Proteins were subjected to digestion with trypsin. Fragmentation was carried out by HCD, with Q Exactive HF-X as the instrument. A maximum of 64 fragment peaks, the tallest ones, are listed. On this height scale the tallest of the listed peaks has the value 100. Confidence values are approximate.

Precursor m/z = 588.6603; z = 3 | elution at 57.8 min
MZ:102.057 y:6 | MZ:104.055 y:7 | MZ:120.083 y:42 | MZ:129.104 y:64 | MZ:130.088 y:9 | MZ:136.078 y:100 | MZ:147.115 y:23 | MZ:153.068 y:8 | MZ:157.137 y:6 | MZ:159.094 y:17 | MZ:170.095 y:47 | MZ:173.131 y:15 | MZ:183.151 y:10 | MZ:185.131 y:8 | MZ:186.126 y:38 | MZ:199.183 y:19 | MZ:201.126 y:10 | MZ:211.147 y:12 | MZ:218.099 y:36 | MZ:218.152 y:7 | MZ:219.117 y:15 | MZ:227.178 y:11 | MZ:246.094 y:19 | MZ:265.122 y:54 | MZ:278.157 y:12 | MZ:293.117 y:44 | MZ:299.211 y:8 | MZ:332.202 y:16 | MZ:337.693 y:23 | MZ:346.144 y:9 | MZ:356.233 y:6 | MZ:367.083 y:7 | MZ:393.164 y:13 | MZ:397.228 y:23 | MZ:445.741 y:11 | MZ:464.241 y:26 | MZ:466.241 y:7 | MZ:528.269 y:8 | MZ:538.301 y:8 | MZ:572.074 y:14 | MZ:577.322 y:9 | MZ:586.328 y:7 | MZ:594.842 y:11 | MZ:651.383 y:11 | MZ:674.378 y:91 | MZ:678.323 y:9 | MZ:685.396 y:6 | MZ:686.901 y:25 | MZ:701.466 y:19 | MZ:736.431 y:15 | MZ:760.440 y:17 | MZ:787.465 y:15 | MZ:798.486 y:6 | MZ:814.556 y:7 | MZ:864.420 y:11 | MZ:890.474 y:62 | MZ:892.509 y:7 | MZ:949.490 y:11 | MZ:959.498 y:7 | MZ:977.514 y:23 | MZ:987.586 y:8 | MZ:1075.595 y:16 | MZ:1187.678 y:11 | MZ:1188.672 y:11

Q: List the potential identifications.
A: YEVGKAESLLPLWMK
How sure: secure, 99%
Alternatives: none found

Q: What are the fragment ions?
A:
  102.057 immonium E
  104.055 immonium M
  129.104 y1-H2O
  130.088 y1-NH3
  136.078 immonium Y
  147.115 y1
  159.094 immonium W
  265.122 a2
  278.157 y2
  293.117 b2
  337.693 y5(2+)
  356.233 internal VGKA
  397.228 internal PLW
  464.241 y3
  528.269 internal PLWM
  577.322 y4
  674.378 y5
  686.901 y12(2+)
  736.431 y13(2+)
  787.465 y6
  864.420 b8
  959.498 b9-H2O
  977.514 b9
  987.586 y8